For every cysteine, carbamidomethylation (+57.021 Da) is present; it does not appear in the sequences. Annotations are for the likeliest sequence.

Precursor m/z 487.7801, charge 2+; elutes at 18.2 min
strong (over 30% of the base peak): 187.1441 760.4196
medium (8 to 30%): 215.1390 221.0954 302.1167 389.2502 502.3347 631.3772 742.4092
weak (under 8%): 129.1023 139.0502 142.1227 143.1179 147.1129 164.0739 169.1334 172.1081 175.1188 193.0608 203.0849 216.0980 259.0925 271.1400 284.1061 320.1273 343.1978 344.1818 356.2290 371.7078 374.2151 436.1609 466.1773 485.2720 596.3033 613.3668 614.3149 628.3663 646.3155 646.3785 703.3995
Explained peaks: y(1)-H2O at 129.10, y(1) at 147.11, a(2) at 187.14, b(2) at 215.14, internal-EE at 259.09, b(3) at 344.18, internal-LK(gg) at 356.23, y(5)-H2O^2 at 371.71, y(2) at 389.25, internal-ELK(gg) at 485.27, y(3) at 502.33, y(4)-H2O at 613.37, internal-EELK(gg) at 614.31, y(4) at 631.38, y(5)-H2O at 742.41, y(5) at 760.42
Top candidate: TIEELK(gg)K [low]; or TIEEIK(gg)K [low]
Leucine and isoleucine cannot be told apart here.
Observed mass: 973.546 Da

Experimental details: Sample species: Phaffia rhodozyma. Sample conditions: strain: CBS 6938; genotype: wild type; material: cells; time: 12 h culture; extract: K-ε-GG ubiquitin remnant peptide enrichment. Protein digestion was performed with trypsin. Tandem mass spectra were obtained on Q Exactive HF-X by means of HCD fragmentation.